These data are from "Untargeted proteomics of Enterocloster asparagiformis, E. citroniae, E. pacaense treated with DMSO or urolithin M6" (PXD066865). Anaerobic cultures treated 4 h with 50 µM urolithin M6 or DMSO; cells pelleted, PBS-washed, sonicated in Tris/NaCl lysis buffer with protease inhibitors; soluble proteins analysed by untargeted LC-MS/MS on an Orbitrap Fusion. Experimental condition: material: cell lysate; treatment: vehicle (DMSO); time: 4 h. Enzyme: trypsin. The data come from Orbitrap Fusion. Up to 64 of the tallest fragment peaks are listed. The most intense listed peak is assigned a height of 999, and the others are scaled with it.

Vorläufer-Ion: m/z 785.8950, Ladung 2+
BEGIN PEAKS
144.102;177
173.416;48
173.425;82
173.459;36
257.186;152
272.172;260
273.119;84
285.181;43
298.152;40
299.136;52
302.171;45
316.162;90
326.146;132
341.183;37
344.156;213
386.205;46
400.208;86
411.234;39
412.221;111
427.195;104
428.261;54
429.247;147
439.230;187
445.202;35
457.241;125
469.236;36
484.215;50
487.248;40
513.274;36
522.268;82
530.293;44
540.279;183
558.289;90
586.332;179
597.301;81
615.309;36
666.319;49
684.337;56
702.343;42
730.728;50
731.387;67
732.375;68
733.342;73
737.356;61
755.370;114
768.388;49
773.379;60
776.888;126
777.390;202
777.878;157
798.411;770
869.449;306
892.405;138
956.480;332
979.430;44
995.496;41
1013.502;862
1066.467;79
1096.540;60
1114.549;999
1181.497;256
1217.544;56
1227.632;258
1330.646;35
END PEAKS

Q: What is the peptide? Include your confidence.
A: AGSGALTGSAPDSAGVPR
Reliability: near certain, 99%

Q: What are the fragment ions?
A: y2 +PR (272.172); y4 +GV (428.261); y6 +SA (586.332); y8 +PD (798.411); y9 +A (869.449); y10 +S (956.480); y11 +G (1013.502); y12 +T (1114.549); y13 +L (1227.632); b4 (273.119); b5 +A (344.156); b6 +L (457.241); b7 +T (558.289); b8 +G (615.309); b9 +S (702.343); b10 +A (773.379); y4-NH3 (411.234); y11-H2O (995.496); y12-H2O (1096.540); b5-H2O (326.146); b6-H2O (439.230); b7-H2O (540.279); b8-H2O (597.301); b9-H2O (684.337); b10-H2O (755.370); a5 (316.162); a6 (429.247); a7 (530.293); precursor-H2O^2 (776.888); precursor-H2O^2+i (777.390)

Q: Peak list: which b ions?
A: b4, b5, b6, b7, b8, b9 and b10.